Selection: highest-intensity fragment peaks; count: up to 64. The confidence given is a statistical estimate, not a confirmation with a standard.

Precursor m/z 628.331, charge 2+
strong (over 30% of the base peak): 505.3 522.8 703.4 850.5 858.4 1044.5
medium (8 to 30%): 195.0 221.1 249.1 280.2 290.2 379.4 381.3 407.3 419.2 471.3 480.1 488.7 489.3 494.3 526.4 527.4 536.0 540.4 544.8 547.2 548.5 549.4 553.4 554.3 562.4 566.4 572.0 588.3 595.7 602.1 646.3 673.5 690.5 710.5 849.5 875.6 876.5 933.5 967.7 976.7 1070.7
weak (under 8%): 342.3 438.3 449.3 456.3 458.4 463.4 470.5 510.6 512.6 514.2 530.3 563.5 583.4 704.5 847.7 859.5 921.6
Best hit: QGHSRPLVTFN (99%)
Elemental formula: C55H86N18O16; Measured neutral mass: 1254.647 Da; Stretches of unproven order: Q1-G2, S4-R5, P6-L7, F10-N11
Labelled peaks: 280.2 [y2], 381.3 [y3], 480.1 [y4], 690.5 [y6], 933.5 [y8], 1070.7 [y9], 536.0 [y9²⁺], 566.4 [b5], 875.6 [b8], 438.3 [b8²⁺], 976.7 [b9], 458.4 [y8-H2O²⁺], 646.3 [b6-NH3], 858.4 [b8-NH3], 859.5 [b8-NH3 13C], 876.5 [b8 13C]

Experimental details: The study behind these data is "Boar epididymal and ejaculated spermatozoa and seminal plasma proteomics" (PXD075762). Material from Sus scrofa domesticus was analysed. SDS protein extraction, SDS-PAGE (4-20%) cut into 20 bands, in-gel digestion, C18 zip-tip cleanup; nanoLC (PepMap C18 50 cm, 90 min gradient) on LTQ Orbitrap Velos, positive DDA top-20 CID. Proteins were cut into peptides with trypsin. Fragmentation was carried out by CID, with LTQ Orbitrap Velos as the instrument. Fragment tolerance: 0.5 m/z.